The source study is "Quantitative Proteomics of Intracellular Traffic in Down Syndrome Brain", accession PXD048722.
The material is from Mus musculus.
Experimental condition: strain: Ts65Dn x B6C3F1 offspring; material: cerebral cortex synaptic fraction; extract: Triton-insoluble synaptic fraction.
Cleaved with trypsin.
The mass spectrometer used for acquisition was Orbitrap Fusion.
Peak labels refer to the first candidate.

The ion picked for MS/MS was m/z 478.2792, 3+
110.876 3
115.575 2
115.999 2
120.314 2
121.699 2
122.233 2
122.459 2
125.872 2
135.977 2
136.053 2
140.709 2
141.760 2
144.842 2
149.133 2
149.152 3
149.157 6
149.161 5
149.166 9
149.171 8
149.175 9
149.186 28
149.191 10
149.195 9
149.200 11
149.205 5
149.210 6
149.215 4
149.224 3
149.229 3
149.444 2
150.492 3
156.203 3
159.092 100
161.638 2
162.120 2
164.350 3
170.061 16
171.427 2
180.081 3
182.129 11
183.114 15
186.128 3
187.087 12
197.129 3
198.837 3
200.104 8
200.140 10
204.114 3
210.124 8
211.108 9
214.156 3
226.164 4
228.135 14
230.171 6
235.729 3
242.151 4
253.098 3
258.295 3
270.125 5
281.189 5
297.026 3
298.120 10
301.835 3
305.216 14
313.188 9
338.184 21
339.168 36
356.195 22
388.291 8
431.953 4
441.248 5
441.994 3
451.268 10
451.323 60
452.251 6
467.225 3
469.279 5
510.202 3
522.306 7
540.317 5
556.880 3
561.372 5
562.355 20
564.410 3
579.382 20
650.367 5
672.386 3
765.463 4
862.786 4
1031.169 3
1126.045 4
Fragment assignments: {"y1+ +K[TMTpro]": 451.323, "y1++": 226.164, "y2+ +Q": 579.382, "y3+ +W": 765.463, "b2+ +QV": 228.135, "b3+ +Q": 356.195, "b4+ +L": 469.279, "b5+ +A": 540.317, "y2-H2O+": 561.372, "y2-NH3+": 562.355, "b2-H2O+": 210.124, "b2-NH3+": 211.108, "b3-H2O+": 338.184, "b3-NH3+": 339.168, "b4-H2O+": 451.268, "b4-NH3+": 452.251, "b5-H2O+": 522.306, "b6-H2O+": 650.367, "a2+": 200.140, "AQ internal": 200.104, "QL-CO internal": 214.156, "QL internal": 242.151, "QLA internal": 313.188, "QLAQ internal": 441.248, "imm W": 159.092, "whole tag": 305.216}
Interpretation: QVQLAQWQK[TMTpro] (0.99)
Modifications: a TMTpro tag on K9 | Formula: C59[13C]7H106N16[15N]2O17 | Calculated mass: 1431.8159 Da | Mass error: -0.1 ppm | Explained intensity: 57% | Bonds covered: 7 of 8 | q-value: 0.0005 | Source protein: Cytochrome c oxidase assembly factor 3 homolog, mitochondrial (Coa3, Q9D2R6) | Location: 40-48